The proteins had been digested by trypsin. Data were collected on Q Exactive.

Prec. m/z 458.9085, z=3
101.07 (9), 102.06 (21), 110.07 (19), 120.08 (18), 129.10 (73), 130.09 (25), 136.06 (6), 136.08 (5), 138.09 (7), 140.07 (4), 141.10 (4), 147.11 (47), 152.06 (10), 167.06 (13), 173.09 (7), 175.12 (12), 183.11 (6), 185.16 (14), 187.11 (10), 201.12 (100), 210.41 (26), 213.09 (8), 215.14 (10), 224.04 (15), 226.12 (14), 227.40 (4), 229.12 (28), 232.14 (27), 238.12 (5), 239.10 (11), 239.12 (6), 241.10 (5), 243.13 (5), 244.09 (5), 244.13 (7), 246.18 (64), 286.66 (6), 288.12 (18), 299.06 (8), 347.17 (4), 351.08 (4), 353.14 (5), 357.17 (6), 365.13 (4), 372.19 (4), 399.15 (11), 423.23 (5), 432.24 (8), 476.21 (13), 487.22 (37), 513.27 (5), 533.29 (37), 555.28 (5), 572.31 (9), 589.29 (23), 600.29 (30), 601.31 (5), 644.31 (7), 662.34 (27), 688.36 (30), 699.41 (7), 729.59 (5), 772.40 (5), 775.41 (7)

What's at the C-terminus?
Lysine, written K.

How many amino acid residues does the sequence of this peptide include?
A total of 12 residues.

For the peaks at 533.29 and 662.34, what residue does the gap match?
That is a gap of 129.05, so it matches glutamate (E) (residue mass 129.04).

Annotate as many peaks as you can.
ion	m/z
y(1)	147.11
y(2)	246.18
y(4)	432.24
y(5)	533.29
y(6)	662.34
y(7)	775.41
b(2)	244.13
b(3)	372.19
b(4)	487.22
b(5)	600.29
y(1)-H2O	129.10
y(1)-NH3	130.09
b(2)-H2O	226.12
a(5)	572.31
int. TAD	288.12
Imm-Q	101.07
Imm-E	102.06

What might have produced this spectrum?
#1 DKQDILETADVK (0.99)